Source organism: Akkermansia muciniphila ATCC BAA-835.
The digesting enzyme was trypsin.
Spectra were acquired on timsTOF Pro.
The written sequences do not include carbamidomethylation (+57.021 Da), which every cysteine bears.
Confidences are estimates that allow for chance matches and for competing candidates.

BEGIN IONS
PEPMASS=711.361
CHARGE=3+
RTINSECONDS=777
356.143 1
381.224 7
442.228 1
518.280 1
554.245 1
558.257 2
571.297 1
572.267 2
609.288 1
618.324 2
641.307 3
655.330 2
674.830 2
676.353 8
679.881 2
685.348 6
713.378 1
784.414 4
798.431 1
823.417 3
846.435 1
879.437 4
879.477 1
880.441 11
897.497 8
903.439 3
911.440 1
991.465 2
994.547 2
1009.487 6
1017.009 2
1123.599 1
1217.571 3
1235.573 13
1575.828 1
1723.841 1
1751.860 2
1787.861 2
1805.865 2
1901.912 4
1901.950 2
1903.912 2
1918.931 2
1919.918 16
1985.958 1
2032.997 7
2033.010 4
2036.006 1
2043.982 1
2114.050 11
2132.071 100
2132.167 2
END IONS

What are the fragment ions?
356.14  int(PEE)
381.22  y3
442.23  b4
518.28  y4
609.29  y11-H2O++
655.33  b12++
674.83  y12++
676.35  y6
685.35  b6
784.41  b7
823.42  y7
879.48  b8-H2O
880.44  y8
897.50  b8
903.44  y16++
991.47  y9-H2O
994.55  b9
1009.49  y9
1017.01  y18++
1123.60  b10
1217.57  y11-H2O
1235.57  y11
1575.83  y14
1751.86  b16
1787.86  y16-H2O
1805.87  y16
1901.91  y17-H2O
1919.92  y17
1985.96  b18
2033.01  y18
2132.07  prec

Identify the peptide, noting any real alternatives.
1. VLNDDKVLPEEGFGTHPHK	firm

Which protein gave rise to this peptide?
Pirin domain protein (Amuc_1827, B2UN34), residues 43 to 61.

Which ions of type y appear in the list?
y3, y4, y6, y7, y8, y9, y11, y12, y14, y16, y17 and y18.